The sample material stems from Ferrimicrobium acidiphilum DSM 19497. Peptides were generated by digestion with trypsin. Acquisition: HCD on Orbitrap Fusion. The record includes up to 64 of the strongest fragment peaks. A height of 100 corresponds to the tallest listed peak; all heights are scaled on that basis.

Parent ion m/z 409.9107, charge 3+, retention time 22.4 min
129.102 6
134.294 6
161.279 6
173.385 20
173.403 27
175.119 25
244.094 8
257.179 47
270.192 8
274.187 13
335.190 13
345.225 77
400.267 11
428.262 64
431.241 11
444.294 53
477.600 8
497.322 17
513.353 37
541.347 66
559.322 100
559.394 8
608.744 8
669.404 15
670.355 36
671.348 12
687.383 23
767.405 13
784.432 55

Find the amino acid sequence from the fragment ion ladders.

Precursor (3+) at m/z 409.9107: neutral mass 1226.710 Da.

y ladder (C-terminus first), start = water + proton (19.018):
y1 175.119: +156.101 = R
y2 274.187: +99.068 = V
y3 345.225: +71.038 = A
y4 444.294: +99.069 = V
y5 559.322: +115.028 = D
y6 687.383: +128.061 = Q
The gap from the last y ion to the whole peptide (MH+) is 540.33, which corresponds to an unread stretch

b ions in order from the N-terminus, measured from a proton (1.007):
b2 270.192: +269.185 = possibly L/I + R (order not shown)
b4 428.262: +158.070 = possibly A + S, or G + T (order not shown)
b5 541.347: +113.085 = L/I
b6 669.404: +128.057 = Q
b7 784.432: +115.028 = D

Result: [269.185 Da][158.070 Da]LQDVAVR, incomplete where a mass is shown. L stands for leucine or isoleucine, which have the same mass.

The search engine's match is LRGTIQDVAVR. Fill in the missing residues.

The gap of 269.185 is LR, calculated 269.185.
The gap of 158.070 is GT, calculated 158.069.
Whole peptide: calculated 1226.710 Da, measured 1226.710.

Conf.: 99%
Fragment matches: [(175.119, "y(1)"), (274.187, "y(2)"), (345.225, "y(3)"), (444.294, "y(4)"), (559.322, "y(5)"), (687.383, "y(6)"), (270.192, "b(2)"), (428.262, "b(4)"), (541.347, "b(5)"), (669.404, "b(6)"), (784.432, "b(7)"), (670.355, "y(6)-NH3"), (335.190, "y(6)-H2O²⁺"), (767.405, "b(7)-NH3"), (400.267, "a(4)"), (513.353, "a(5)"), (244.094, "internal-QD")]